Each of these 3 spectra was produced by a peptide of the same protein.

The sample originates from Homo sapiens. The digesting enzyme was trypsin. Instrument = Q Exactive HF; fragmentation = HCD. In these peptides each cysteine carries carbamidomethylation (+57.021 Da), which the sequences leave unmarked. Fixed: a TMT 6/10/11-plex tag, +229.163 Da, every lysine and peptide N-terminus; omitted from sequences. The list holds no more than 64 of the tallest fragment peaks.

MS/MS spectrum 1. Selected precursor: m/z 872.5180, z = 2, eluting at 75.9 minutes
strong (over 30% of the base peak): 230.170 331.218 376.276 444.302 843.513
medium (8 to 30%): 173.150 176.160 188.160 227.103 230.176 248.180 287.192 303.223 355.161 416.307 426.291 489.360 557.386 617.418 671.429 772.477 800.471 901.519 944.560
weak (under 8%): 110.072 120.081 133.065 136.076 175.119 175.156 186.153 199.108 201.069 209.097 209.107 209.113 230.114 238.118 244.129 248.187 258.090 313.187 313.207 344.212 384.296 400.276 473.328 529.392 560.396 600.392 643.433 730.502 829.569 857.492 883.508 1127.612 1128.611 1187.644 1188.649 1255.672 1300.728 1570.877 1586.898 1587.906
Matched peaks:
mz,ion
376.276,y1+ +K
489.360,y2+ +I
617.418,y3+ +Q
843.513,y5+ +PE
944.560,y6+ +T
1187.644,y8+ +NE
1300.728,y9+ +L
331.218,b1+ +T
444.302,b2+ +L
557.386,b3+ +L
671.429,b4+ +N
800.471,b5+ +E
901.519,b6+ +T
1127.612,b8+ +PE
1255.672,b9+ +Q
600.392,y3-NH3+
426.291,b2-H2O+
883.508,b6-H2O+
303.223,a1+
416.307,a2+
529.392,a3+
643.433,a4+
772.477,a5+
199.108,internal TP
227.103,internal PE
355.161,internal PEQ
230.170,tag ion
1128.611,b8+ isotope
1188.649,y8+ isotope
Peptide call: TLLNETPEQIK (prob. 99%)

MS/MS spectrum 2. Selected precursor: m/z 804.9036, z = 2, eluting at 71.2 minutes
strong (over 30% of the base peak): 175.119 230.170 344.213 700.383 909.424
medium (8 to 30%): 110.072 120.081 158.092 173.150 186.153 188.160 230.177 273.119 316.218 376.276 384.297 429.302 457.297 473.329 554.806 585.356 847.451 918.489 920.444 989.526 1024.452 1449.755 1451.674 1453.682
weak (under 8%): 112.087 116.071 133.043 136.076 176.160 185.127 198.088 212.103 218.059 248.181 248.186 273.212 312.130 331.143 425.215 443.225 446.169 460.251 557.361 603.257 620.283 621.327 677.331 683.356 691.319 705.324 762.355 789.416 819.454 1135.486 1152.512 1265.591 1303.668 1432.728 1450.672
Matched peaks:
mz,ion
175.119,y1+ +R
460.251,y4+ +GID
620.283,y5+ +C
691.319,y6+ +A
762.355,y7+ +A
909.424,y8+ +F
1024.452,y9+ +D
1152.512,y10+ +Q
1265.591,y11+ +L
344.213,b1+ +N
457.297,b2+ +L
585.356,b3+ +Q
700.383,b4+ +D
847.451,b5+ +F
918.489,b6+ +A
989.526,b7+ +A
158.092,y1-NH3+
273.119,y2-NH3+
443.225,y4-NH3+
603.257,y5-NH3+
1135.486,y10-NH3+
683.356,b4-NH3+
316.218,a1+
429.302,a2+
557.361,a3+
819.454,a5+
218.059,internal CG
331.143,internal CGI
446.169,internal CGID
112.087,imm(R-NH3)
120.081,imm(F)
133.043,imm(C(cam))
230.170,tag ion
Peptide call: NLQDFAACGIDR (prob. 99%)

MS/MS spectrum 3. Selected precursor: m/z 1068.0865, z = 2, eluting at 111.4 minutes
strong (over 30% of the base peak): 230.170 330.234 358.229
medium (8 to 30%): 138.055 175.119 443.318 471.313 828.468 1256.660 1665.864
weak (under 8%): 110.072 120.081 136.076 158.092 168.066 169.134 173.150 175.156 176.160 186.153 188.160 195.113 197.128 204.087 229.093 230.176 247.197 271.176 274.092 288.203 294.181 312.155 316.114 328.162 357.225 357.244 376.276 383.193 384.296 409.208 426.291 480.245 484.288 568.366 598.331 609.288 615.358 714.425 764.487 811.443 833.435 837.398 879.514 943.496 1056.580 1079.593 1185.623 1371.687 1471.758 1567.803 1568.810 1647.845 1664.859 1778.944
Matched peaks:
mz,ion
175.119,y1+ +R
288.203,y2+ +L
615.358,y5+ +NNV
714.425,y6+ +V
828.468,y7+ +N
943.496,y8+ +D
1056.580,y9+ +L
1185.623,y10+ +E
1256.660,y11+ +A
1371.687,y12+ +D
1567.803,y14+ +PV
1664.859,y15+ +P
358.229,b1+ +Q
471.313,b2+ +L
568.366,b3+ +P
764.487,b5+ +PV
879.514,b6+ +D
1079.593,b8+ +AE
158.092,y1-NH3+
271.176,y2-NH3+
484.288,y4-NH3+
598.331,y5-NH3+
811.443,y7-NH3+
1647.845,y15-NH3+
330.234,a1+
443.318,a2+
169.134,internal PV-CO
195.113,internal PP
197.128,internal PV
229.093,internal NN
294.181,internal PPV
312.155,internal PVD
316.114,internal DAE
328.162,internal NVN
383.193,internal PVDA
409.208,internal PPVD
480.245,internal PPVDA
609.288,internal PPVDAE
230.170,tag ion
1568.810,y14+ isotope
1665.864,y15+ isotope
Peptide call: QLPPVDAELDNVNNVLR (prob. 99%)

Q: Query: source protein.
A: Prominin-1 (PROM1, O43490).

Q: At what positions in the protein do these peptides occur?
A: TLLNETPEQIK (203-213), QLPPVDAELDNVNNVLR (334-350), NLQDFAACGIDR (617-628).

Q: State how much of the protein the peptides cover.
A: Coverage by residue: 40 of 865 (5%).